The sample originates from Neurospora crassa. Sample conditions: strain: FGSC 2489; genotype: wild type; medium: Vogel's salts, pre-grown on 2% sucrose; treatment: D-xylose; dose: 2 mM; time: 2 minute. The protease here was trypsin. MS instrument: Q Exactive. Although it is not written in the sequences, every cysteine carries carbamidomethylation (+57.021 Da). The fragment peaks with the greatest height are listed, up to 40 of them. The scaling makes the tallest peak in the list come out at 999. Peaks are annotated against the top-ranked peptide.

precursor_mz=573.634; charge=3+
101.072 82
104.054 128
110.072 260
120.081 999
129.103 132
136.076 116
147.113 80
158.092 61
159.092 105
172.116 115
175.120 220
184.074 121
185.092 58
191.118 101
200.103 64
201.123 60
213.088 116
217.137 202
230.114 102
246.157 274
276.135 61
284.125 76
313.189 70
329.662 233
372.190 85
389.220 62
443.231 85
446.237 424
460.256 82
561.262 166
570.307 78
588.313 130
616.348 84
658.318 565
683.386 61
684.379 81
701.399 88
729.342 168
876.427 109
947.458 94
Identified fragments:
175.120 → y1 +R
246.157 → y2 +A
446.237 → y4 +AE
561.262 → y5 +D
658.318 → y6 +P
329.662 → y6 2+
876.427 → y8 +FA
947.458 → y9 +A
276.135 → b2 +QF
389.220 → b3 +L
460.256 → b4 +A
588.313 → b5 +Q
701.399 → b6 +L
158.092 → y1-NH3
372.190 → b3-NH3
443.231 → b4-NH3
570.307 → b5-H2O
683.386 → b6-H2O
684.379 → b6-NH3
101.072 → a1
185.092 → int. PD-CO
200.103 → int. AQ
213.088 → int. PD
284.125 → int. APD
313.189 → int. LAQ
120.081 → imm(F)
Suggested sequence: QFLAQLAAFAPDAEAR
Conf.: 99%
Also possible: none
Mods: none
Formula: C78H119N21O23
Calculated mass: 1717.8788 Da
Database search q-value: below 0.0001